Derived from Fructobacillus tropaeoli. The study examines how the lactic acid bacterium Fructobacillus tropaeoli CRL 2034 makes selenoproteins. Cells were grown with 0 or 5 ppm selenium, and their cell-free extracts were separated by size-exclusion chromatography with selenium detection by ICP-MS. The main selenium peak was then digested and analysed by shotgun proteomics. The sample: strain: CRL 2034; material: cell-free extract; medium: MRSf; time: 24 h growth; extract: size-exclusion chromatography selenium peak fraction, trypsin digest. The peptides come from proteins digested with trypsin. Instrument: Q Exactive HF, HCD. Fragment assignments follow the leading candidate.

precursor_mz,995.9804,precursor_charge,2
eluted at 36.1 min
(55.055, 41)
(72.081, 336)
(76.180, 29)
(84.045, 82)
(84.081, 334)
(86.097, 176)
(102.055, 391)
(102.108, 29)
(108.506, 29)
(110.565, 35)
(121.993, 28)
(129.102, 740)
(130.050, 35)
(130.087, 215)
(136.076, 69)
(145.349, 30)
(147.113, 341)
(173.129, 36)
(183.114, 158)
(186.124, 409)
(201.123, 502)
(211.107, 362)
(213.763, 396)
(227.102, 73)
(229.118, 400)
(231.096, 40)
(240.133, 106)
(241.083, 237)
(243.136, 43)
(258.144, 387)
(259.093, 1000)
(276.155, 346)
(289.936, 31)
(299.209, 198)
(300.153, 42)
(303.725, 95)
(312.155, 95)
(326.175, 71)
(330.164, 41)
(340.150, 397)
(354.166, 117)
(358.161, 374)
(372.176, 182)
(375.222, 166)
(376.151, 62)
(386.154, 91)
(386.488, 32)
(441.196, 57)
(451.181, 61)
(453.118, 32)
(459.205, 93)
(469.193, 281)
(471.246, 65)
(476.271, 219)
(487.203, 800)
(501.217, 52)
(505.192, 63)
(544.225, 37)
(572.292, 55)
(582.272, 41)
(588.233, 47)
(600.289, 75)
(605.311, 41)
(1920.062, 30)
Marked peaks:
147.113	y1+
276.155	y2+
375.222	y3+
476.271	y4+
605.311	y5+
229.118	b2+
358.161	b3+
487.203	b4+
600.289	b5+
129.102	y1-H2O+
130.087	y1-NH3+
258.144	y2-H2O+
211.107	b2-H2O+
340.150	b3-H2O+
469.193	b4-H2O+
582.272	b5-H2O+
102.055	a1+
201.123	a2+
330.164	a3+
459.205	a4+
572.292	a5+
186.124	internal GK
227.102	internal PE
231.096	internal ET
241.083	internal EE-H2O
243.136	internal EI
259.093	internal EE
299.209	internal IGK
300.153	internal EIG
354.166	internal EEI-H2O
372.176	internal EEI
376.151	internal PDY
471.246	internal VEEI
505.192	internal EPDY
72.081	V immonium
84.045	E-H2O immonium
84.081	K-NH3 immonium
86.097	L/I immonium
136.076	Y immonium
What it could be:
* EVEEIGKPEPDYETVEK	confident, 99%
Mods: none
Elemental formula: C87H135N19O34
Precursor mass error: +2.2 ppm
Share of listed intensity explained: 85%
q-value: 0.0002
Observed mass: 1989.946 Da
Residues whose order the peaks leave open: E1-V2, G6-Y12